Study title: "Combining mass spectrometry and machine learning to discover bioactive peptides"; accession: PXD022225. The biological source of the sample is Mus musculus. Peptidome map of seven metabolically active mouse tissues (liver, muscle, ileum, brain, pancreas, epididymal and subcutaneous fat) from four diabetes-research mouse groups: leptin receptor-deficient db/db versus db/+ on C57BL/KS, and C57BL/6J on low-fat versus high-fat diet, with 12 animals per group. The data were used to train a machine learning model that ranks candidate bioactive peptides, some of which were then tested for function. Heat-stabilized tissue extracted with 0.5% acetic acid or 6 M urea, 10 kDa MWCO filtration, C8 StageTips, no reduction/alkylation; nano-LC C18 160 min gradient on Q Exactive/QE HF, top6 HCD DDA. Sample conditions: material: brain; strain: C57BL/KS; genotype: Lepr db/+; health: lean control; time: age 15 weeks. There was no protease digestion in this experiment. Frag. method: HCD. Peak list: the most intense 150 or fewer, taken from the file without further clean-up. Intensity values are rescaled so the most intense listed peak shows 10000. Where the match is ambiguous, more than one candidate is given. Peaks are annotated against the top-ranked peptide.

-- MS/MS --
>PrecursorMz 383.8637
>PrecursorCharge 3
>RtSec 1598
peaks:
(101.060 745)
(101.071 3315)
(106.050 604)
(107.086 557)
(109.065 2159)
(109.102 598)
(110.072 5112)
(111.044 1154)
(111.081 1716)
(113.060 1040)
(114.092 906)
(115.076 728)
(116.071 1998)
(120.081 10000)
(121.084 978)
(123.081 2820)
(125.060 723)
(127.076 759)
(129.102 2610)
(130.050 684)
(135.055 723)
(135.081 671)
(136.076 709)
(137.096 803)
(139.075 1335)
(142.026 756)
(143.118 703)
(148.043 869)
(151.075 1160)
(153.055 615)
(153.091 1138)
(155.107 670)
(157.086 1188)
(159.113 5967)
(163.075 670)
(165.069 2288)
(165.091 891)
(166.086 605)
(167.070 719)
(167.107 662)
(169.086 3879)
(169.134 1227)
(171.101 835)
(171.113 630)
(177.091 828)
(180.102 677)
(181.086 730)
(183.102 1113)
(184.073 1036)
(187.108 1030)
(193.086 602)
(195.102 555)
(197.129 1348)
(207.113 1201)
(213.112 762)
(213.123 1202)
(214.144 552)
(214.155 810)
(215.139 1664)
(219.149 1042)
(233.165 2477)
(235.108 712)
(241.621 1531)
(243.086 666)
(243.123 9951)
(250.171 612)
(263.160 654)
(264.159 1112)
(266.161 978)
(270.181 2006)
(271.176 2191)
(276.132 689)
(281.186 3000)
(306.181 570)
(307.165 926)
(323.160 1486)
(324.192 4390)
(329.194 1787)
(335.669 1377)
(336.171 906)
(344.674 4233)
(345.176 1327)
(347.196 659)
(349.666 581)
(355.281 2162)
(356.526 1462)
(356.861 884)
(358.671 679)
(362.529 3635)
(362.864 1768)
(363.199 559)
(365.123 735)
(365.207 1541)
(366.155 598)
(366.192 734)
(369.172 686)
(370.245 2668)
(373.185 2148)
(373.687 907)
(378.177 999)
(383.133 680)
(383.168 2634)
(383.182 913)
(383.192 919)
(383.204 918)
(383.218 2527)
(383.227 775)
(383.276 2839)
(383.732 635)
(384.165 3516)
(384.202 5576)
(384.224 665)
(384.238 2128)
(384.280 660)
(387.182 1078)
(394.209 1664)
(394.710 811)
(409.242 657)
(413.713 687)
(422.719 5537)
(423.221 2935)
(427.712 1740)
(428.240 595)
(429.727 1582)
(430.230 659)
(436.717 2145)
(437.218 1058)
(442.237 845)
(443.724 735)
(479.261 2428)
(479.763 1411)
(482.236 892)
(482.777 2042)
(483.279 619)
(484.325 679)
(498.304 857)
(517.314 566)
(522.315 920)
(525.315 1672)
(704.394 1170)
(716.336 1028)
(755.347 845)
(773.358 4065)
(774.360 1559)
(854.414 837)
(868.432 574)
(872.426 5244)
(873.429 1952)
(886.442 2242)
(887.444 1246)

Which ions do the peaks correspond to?
165.069 y1 | 266.161 b2 | 482.236 b4 | 241.621 b4^2 | 716.336 b6 | 358.671 b6^2 | 872.426 b8 | 436.717 b8^2 | 101.071 y1-CH4SO | 214.155 y2-CH4SO | 271.176 y3-CH4SO | 370.245 y4-CH4SO | 517.314 y5-CH4SO | 276.132 b5-H2O^2 | 349.666 b6-H2O^2 | 854.414 b8-H2O | 427.712 b8-H2O^2 | 362.529 prec-CH4SO^3 | 110.072 H immonium | 120.081 F immonium | 121.084 F immonium isotope | 362.864 prec-CH4SO^3 isotope | 363.199 prec-CH4SO^3 2nd isotope | 437.218 b8^2 isotope | 873.429 b8 isotope

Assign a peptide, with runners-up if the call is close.
1) HKTDSFVGLM[Oxidation]-[Amidated] | 0.95

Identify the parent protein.
Protachykinin-1 (Tac1, P41539), residues 98 to 107.

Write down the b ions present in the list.
b2, b4, b6 and b8.

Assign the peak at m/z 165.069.
The peak at m/z 165.069 is assigned to y1, which represents the last residue (M), charge 1+.